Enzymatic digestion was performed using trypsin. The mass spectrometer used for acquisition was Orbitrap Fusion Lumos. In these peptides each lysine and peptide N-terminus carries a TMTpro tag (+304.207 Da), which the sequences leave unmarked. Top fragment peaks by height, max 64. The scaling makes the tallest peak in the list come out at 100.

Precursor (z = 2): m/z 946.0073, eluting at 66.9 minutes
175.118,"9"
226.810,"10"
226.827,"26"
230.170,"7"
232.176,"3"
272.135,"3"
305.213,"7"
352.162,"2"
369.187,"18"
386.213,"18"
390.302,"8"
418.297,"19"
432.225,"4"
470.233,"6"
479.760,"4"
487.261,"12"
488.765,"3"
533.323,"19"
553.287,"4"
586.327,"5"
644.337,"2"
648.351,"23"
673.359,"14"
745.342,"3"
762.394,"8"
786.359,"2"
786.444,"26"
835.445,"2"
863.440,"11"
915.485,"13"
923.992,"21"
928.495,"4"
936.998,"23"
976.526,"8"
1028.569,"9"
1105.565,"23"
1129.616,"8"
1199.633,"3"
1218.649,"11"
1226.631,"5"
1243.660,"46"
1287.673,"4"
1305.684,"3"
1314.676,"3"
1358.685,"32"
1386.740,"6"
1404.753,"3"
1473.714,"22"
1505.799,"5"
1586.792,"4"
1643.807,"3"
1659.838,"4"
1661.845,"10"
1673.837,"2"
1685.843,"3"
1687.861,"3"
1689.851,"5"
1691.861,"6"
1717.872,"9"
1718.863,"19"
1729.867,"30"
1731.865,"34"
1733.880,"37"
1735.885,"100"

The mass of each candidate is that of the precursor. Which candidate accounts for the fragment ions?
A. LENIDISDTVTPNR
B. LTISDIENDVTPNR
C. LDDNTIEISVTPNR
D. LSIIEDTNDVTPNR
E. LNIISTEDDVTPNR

LDDNTIEISVTPNR, candidate C. Counting the matched b and y ions gives 9 for A, 9 for B, 23 for C, 9 for D and 9 for E.

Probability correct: 0.99
Assignments:
175.118	y1
272.135	y2-NH3
305.213	cleaved tag
369.187	y3-NH3
386.213	y3
390.302	a1
418.297	b1
470.233	y4-NH3
487.261	y4
533.323	b2
586.327	y5
648.351	b3
673.359	y6
762.394	b4
786.444	y7
835.445	a5
863.440	b5
915.485	y8
936.998	prec-H2O²⁺
976.526	b6
1028.569	y9
1105.565	b7
1129.616	y10
1218.649	b8
1226.631	y11-NH3
1243.660	y11
1287.673	b9-H2O
1305.684	b9
1358.685	y12
1386.740	b10-H2O
1404.753	b10
1473.714	y13
1505.799	b11